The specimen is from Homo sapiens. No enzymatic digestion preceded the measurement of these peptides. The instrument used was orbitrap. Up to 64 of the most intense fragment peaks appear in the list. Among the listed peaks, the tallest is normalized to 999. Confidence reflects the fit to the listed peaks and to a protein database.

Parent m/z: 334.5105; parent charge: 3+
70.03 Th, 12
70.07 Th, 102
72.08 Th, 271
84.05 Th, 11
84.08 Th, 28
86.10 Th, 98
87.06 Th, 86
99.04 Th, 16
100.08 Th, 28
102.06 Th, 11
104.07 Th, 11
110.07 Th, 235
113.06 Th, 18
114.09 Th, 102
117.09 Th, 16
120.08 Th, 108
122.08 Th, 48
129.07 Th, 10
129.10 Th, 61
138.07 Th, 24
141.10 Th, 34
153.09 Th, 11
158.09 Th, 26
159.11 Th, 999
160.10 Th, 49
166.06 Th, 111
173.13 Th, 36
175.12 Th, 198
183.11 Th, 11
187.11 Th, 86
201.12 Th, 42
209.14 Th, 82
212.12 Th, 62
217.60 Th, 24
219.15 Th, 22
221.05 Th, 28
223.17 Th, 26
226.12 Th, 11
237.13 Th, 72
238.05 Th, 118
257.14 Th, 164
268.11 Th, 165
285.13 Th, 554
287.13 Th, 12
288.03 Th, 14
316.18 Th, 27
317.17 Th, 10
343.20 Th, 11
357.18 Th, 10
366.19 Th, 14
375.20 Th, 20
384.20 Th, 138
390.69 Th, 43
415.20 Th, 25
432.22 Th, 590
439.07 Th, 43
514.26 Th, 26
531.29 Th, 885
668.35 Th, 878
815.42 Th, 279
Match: SVFHVGAER
Certainty: 0.99
Elemental formula: C44H68N14O13; Calculated monoisotopic mass: 1000.5090 Da; Mass error: +0.6 ppm
Labelled peaks:
70.03 Th, 12 <unknown>
70.07 Th, 102 <unknown>
72.08 Th, 271 <imm(V)>
84.05 Th, 11 <imm(E-H2O)>
84.08 Th, 28 <unknown>
86.10 Th, 98 <unknown>
87.06 Th, 86 <unknown>
99.04 Th, 16 <unknown>
100.08 Th, 28 <unknown>
102.06 Th, 11 <imm(E)>
104.07 Th, 11 <unknown>
110.07 Th, 235 <imm(H)>
113.06 Th, 18 <unknown>
114.09 Th, 102 <unknown>
117.09 Th, 16 <unknown>
120.08 Th, 108 <imm(F)>
122.08 Th, 48 <unknown>
129.07 Th, 10 <int. GA>
129.10 Th, 61 <unknown>
138.07 Th, 24 <unknown>
141.10 Th, 34 <unknown>
153.09 Th, 11 <unknown>
158.09 Th, 26 <y1-NH3>
159.11 Th, 999 <a2>
160.10 Th, 49 <unknown>
166.06 Th, 111 <unknown>
173.13 Th, 36 <unknown>
175.12 Th, 198 <y1>
183.11 Th, 11 <unknown>
187.11 Th, 86 <b2>
201.12 Th, 42 <unknown>
209.14 Th, 82 <int. HV-CO>
212.12 Th, 62 <unknown>
217.60 Th, 24 <unknown>
219.15 Th, 22 <unknown>
221.05 Th, 28 <unknown>
223.17 Th, 26 <unknown>
226.12 Th, 11 <unknown>
237.13 Th, 72 <int. HV>
238.05 Th, 118 <unknown>
257.14 Th, 164 <y5-H2O 2+>
268.11 Th, 165 <unknown>
285.13 Th, 554 <int. FH>
287.13 Th, 12 <y2-NH3>
288.03 Th, 14 <unknown>
316.18 Th, 27 <unknown>
317.17 Th, 10 <unknown>
343.20 Th, 11 <unknown>
357.18 Th, 10 <int. VGAE>
366.19 Th, 14 <unknown>
375.20 Th, 20 <y3>
384.20 Th, 138 <int. VFH>
390.69 Th, 43 <unknown>
415.20 Th, 25 <y4-NH3>
432.22 Th, 590 <y4>
439.07 Th, 43 <unknown>
514.26 Th, 26 <y5-NH3>
531.29 Th, 885 <y5>
668.35 Th, 878 <y6>
815.42 Th, 279 <y7>